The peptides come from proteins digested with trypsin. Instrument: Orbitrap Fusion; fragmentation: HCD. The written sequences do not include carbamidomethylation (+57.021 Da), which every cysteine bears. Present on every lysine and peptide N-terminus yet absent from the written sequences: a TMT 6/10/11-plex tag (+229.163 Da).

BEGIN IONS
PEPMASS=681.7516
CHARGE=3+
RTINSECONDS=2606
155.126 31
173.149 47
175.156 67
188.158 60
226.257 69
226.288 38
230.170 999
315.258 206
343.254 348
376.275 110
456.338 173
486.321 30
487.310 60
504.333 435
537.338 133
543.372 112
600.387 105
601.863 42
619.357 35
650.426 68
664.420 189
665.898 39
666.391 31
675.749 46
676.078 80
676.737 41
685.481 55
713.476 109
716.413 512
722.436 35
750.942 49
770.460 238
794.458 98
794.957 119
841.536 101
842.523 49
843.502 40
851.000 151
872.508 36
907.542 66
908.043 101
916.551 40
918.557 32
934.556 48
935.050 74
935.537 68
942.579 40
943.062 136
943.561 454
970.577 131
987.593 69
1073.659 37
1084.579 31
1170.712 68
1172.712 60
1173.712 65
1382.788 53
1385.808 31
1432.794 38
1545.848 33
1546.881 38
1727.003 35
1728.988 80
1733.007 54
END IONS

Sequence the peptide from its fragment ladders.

For the precursor at m/z 681.7516 in charge state 3+, the neutral mass is 2042.233 Da.

y ladder, starting at 19.018 for water plus a proton, read from the C-terminus:
y1 376.275: +357.257 = K(+229.16)
y2 504.333: +128.058 = Q
y3 619.357: +115.024 = D
y4 716.413: +97.056 = P
Remainder from the last y ion to MH+: 1326.83 = residues left unassigned

b series, read from the N-terminus, beginning at a proton (1.007):
b1 343.254: +342.247 = L/I with the terminal +229.16
b2 456.338: +113.084 = L/I
b3 543.372: +87.034 = S
b4 600.387: +57.015 = G
b5 713.476: +113.089 = L/I
b6 841.536: +128.060 = Q
b7 970.577: +129.041 = E

From b 970.577, y 716.413 and the neutral mass: 357.26 = K(+229.16)

The peptide comes out as LLSGLQEKPDQK, calculated mass 2042.234 Da. Caveat: nothing in these steps tells L from I.

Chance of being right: 99%
Peak assignments: 376.275 = y1, 504.333 = y2, 619.357 = y3, 716.413 = y4, 537.338 = y5 2+, 601.863 = y6 2+, 722.436 = y8 2+, 750.942 = y9 2+, 794.458 = y10 2+, 851.000 = y11 2+, 343.254 = b1, 456.338 = b2, 543.372 = b3, 600.387 = b4, 713.476 = b5, 841.536 = b6, 970.577 = b7, 664.420 = b8 2+, 770.460 = b10 2+, 486.321 = y2-H2O, 487.310 = y2-NH3, 315.258 = a1, 685.481 = a5, 942.579 = a7, 675.749 = precursor-H2O 3+, 676.078 = precursor-NH3 3+, 230.170 = whole tag, 794.957 = y10 2+ M+1